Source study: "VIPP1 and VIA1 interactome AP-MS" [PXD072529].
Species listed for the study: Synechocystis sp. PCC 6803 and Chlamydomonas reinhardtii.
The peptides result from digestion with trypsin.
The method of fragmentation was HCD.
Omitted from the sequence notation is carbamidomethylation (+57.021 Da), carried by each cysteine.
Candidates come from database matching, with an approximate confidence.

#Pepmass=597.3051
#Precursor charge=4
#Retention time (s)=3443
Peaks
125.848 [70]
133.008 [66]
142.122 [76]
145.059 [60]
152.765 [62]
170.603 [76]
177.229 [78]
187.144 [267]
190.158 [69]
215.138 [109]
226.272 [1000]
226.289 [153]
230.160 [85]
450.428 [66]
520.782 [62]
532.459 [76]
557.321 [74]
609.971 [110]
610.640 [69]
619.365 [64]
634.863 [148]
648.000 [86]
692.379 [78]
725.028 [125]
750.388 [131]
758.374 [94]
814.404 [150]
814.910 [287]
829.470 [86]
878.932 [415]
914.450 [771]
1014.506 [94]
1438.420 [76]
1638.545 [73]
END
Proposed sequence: ITGSSLAEEDDKAGRPTTPWVR
Posterior probability: 0.90
Theoretical neutral mass: 2385.1925 Da
Bonds covered: 9 of 21
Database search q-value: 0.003
Protein match: Uncharacterized protein (CHLRE_06g251400v5, A8HYN3)
Protein positions: 45-66
Measured neutral mass: 2385.191 Da
Stretches of unproven order: G3-S4, S5-L6, E8-D10, K12-P16, P19-R22
Marked peaks:
- 557.321: y4
- 634.863: y11++
- 692.379: y12++
- 878.932: y15++
- 914.450: y16++
- 609.971: y16+++
- 1014.506: y18++
- 758.374: y21+++
- 215.138: b2
- 814.404: b16++
- 610.640: b18+++
- 187.144: a2
- 145.059: internal GS
- 814.910: b16++ isotope